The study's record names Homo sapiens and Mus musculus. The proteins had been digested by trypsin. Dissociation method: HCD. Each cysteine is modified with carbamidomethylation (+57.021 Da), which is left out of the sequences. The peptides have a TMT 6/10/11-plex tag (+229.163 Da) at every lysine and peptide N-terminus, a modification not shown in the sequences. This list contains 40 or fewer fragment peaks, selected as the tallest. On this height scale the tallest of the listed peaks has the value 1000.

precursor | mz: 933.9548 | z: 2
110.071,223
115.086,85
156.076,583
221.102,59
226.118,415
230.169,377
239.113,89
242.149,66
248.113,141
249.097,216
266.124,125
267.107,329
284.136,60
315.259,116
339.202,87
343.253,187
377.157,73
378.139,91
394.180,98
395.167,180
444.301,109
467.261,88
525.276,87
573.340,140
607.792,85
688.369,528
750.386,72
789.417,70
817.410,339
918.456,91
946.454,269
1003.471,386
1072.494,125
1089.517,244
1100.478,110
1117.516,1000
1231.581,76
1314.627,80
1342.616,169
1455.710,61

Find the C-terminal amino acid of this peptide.
H, histidine.

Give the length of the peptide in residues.
Length: 14 residues.

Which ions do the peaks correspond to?
H immonium 110.07; y1 156.08; internal-PQ 226.12; intact tag 230.17; internal-QL 242.15; y2-H2O 266.12; y2-NH3 267.11; y2 284.14; a1 315.26; internal-PQL 339.20; b1 343.25; y3-H2O 394.18; y3-NH3 395.17; b2 444.30; internal-PQLQ 467.26; y4 525.28; b3 573.34; b4 688.37; y6 750.39; a5 789.42; b5 817.41; a6 918.46; b6 946.45; b7 1003.47; a8 1089.52; b8 1117.52; a10 1314.63; b10 1342.62; b11 1455.71

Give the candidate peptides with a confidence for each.
LTEDEEGNPQLQQH (confidence 0.99)